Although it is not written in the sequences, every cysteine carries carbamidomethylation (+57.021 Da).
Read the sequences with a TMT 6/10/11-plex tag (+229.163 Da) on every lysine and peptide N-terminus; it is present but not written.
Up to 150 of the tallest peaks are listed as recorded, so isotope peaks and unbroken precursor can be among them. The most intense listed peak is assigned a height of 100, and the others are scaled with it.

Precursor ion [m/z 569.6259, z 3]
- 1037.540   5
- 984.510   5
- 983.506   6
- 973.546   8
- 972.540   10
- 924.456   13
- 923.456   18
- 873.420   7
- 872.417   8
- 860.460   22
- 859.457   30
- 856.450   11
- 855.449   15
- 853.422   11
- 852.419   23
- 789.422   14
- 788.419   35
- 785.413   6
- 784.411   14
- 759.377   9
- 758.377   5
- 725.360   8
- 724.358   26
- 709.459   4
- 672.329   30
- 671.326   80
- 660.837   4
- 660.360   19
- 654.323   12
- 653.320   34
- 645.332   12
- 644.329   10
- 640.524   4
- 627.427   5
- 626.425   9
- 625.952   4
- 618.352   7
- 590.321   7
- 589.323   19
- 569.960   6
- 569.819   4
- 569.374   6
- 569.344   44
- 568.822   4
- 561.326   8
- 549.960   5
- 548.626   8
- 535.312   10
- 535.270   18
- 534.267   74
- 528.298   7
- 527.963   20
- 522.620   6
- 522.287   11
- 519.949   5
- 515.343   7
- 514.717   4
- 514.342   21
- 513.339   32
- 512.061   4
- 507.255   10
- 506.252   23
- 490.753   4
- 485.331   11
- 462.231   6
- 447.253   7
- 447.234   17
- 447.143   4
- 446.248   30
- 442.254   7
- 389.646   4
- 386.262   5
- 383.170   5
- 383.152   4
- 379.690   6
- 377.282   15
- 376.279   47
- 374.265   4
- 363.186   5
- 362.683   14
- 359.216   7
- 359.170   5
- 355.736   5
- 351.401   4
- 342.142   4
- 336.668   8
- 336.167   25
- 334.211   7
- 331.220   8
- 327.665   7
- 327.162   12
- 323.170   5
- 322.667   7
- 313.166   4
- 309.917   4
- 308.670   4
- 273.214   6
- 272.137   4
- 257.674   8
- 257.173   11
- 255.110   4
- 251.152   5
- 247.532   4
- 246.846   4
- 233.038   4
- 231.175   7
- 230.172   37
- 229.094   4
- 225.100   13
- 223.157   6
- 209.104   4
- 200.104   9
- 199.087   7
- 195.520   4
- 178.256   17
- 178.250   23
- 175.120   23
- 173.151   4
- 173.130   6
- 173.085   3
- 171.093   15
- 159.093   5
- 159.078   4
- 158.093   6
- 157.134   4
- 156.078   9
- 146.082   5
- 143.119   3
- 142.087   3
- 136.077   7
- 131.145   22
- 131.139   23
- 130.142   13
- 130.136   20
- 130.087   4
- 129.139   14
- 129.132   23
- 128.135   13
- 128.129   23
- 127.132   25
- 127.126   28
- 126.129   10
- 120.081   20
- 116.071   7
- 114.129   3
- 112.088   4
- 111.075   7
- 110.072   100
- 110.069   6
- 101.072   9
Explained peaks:
110.072  imm(H)
671.326  y6+
534.267  y5+
230.172  intact tag
788.419  b5-CH4SO+
653.320  b3+
672.329  y6+ iso1
859.457  b6-CH4SO+
127.126  tag reporter
724.358  b4+
336.167  y6++
127.132  tag reporter
129.132  tag reporter
128.129  tag reporter
175.120  y1+
852.419  b5+
131.139  tag reporter
506.252  b2+
131.145  tag reporter
860.460  b6-CH4SO+ iso1
120.081  imm(F)
130.136  tag reporter
589.323  b3-CH4SO+
660.360  b4-CH4SO+
923.456  b6+
535.270  y5+ iso1
447.234  y4+
855.449  y8+
784.411  y7+
129.139  tag reporter
789.422  b5-CH4SO+ iso1
924.456  b6+ iso1
128.135  tag reporter
225.100  int. HS
130.142  tag reporter
654.323  b3+ iso1
327.162  y6-H2O++
853.422  b5+ iso1
856.450  y8+ iso1
507.255  b2+ iso1
972.540  b7-CH4SO+
126.129  tag reporter
101.072  imm(Q)
200.104  int. AQ
973.546  b7-CH4SO+ iso1
331.220  a1+
725.360  b4+ iso1
336.668  y6++ iso1
327.665  y6-H2O++ iso1
111.075  imm(H) iso1
359.216  b1+
590.321  b3-CH4SO+ iso1
442.254  b2-CH4SO+
231.175  intact tag iso1
983.506  y9+
785.413  y7+ iso1
158.093  y1-NH3+
223.157  int. IH-CO
251.152  int. IH
383.170  int. HSAS
359.170  y3-NH3+
984.510  y9+ iso1
272.137  y2-NH3+
159.078  int. SA
112.088  imm(R-NH3)
Proposed peptide: EM(ox)FAQAIHSASNR
Estimated confidence: 0.99
Alternative assignments: -
PTMs: oxidation on M2
Elemental formula: C69[13C]4H116N21[15N]O23S
Calculated monoisotopic mass: 1705.8409 Da
Precursor error: +8.8 ppm
Bond coverage: 10 of 12
Protein's organism: Desulfitobacterium hafniense
Observed mass: 1705.856 Da
Stretches of unproven order: A10-N12

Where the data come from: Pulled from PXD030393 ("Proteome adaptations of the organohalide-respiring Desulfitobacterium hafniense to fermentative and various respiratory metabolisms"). Sample: Desulfitobacterium hafniense DCB-2. Experimental condition: strain: DCB-2; material: cells; extract: OFF-Gel peptide fraction; fraction: 10. The peptides come from proteins digested with trypsin. Acquired on Orbitrap Fusion Lumos with HCD.